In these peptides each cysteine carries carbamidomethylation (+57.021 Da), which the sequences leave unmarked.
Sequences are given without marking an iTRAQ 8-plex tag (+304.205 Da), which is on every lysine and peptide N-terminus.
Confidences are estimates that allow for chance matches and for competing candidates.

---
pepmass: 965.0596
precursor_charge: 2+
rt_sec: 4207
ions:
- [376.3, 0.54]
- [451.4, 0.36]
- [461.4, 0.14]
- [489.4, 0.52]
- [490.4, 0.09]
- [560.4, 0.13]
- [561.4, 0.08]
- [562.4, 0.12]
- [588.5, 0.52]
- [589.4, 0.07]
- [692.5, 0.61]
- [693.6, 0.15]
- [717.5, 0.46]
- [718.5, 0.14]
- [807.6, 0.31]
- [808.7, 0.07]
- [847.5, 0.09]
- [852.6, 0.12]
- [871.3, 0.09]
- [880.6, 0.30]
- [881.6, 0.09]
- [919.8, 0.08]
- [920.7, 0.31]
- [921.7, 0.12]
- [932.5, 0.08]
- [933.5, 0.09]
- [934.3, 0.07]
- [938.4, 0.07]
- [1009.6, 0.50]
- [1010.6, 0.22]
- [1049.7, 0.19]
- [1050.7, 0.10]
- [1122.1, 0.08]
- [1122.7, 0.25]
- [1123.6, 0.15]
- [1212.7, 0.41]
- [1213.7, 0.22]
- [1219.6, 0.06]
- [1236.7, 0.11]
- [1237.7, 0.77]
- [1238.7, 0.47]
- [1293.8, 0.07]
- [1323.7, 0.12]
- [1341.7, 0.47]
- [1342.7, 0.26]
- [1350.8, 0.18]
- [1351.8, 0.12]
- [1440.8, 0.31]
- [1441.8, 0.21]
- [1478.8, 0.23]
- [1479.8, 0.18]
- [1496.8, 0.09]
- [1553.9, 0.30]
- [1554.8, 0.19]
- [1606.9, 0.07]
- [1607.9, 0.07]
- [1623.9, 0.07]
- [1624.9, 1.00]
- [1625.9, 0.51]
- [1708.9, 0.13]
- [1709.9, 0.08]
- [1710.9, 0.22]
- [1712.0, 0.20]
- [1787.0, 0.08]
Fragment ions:
y1 +K: 451.4
y3 +LQ: 692.5
y4 +D: 807.6
y5 +I: 920.7
y6 +E: 1049.7
y7 +Y: 1212.7
y8 +E: 1341.7
y9 +V: 1440.8
y10 +L: 1553.9
b1 +A: 376.3
b2 +L: 489.4
b3 +V: 588.5
b4 +E: 717.5
b5 +Y: 880.6
b6 +E: 1009.6
b7 +I: 1122.7
b8 +D: 1237.7
b9 +L: 1350.8
b10 +Q: 1478.8
y2-NH3: 562.4
y8-H2O: 1323.7
b8-H2O: 1219.6
a2: 461.4
a3: 560.4
a5: 852.6
b2 13C: 490.4
b3 13C: 589.4
y3 13C: 693.6
b4 13C: 718.5
y4 13C: 808.7
b5 13C: 881.6
y5 13C: 921.7
b6 13C: 1010.6
y6 13C: 1050.7
b7 13C: 1123.6
y7 13C: 1213.7
b8 13C: 1238.7
y8 13C: 1342.7
b9 13C: 1351.8
y9 13C: 1441.8
b10 13C: 1479.8
y10 13C: 1554.8
Sequences that fit:
1. ALVEYEIDLQK - 0.99
Modifications: only the fixed ones
Mass error: -1.7 ppm
Intensity explained: 76%
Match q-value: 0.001
From protein: Poly [ADP-ribose] polymerase 1 (Parp1, P27008)
Position in protein: 685-695
Neutral mass: 1928.105 Da

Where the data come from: The sample was obtained from Rattus rattus. Digestion protease: trypsin. Acquisition: CID on LTQ Orbitrap Velos. Fragment masses are of low resolution, good to about 0.5 m/z.